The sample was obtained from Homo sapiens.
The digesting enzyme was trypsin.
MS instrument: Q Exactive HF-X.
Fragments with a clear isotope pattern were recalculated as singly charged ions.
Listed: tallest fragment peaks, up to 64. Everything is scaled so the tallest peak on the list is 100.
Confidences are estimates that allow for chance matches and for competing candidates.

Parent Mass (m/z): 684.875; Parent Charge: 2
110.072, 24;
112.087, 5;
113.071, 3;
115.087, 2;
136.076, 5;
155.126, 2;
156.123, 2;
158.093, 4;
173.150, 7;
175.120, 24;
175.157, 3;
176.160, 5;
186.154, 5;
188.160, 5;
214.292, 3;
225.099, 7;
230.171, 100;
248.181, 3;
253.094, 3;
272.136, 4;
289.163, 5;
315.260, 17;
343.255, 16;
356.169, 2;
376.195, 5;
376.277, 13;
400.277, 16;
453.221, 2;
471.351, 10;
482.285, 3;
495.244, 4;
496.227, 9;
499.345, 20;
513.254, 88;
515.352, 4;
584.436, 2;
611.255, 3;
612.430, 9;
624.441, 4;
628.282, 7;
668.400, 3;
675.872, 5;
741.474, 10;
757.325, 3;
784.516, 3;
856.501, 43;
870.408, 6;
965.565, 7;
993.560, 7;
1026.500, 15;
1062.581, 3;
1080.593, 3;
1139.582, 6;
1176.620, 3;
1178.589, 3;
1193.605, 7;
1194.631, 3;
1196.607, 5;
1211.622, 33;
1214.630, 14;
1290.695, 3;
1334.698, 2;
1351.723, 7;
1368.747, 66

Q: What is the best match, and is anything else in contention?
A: [TMT6plex]-LGVIEDHSNR
Reliability: 99%

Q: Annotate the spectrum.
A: y1 at 175.120 | y2 at 289.163 | y3 at 376.195 | y4 at 513.254 | y5 at 628.282 | y6 at 757.325 | y7 at 870.408 | y9 at 1026.500 | b1 at 343.255 | b2 at 400.277 | b3 at 499.345 | b4 at 612.430 | b5 at 741.474 | b6 at 856.501 | b7 at 993.560 | b8 at 1080.593 | b9 at 1194.631 | y1-NH3 at 158.093 | y2-NH3 at 272.136 | y4-H2O at 495.244 | y4-NH3 at 496.227 | y5-NH3 at 611.255 | b8-H2O at 1062.581 | b9-H2O at 1176.620 | a1 at 315.260 | a3 at 471.351 | a4 at 584.436 | a7 at 965.565 | precursor-H2O++ at 675.872 | precursor at 1368.747 | internal HS at 225.099 | internal DH at 253.094 | immonium H at 110.072 | immonium R-NH3 at 112.087 | cleaved tag at 230.171

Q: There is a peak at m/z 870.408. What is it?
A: m/z 870.408 corresponds to y7, i.e. the last 7 residues (IEDHSNR), charge 1+.

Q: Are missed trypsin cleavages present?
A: None present.

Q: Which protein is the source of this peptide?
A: Putative endoplasmin-like protein (HSP90B2P, Q58FF3), residues 151 to 160; it is shared, with other genes numbering 1.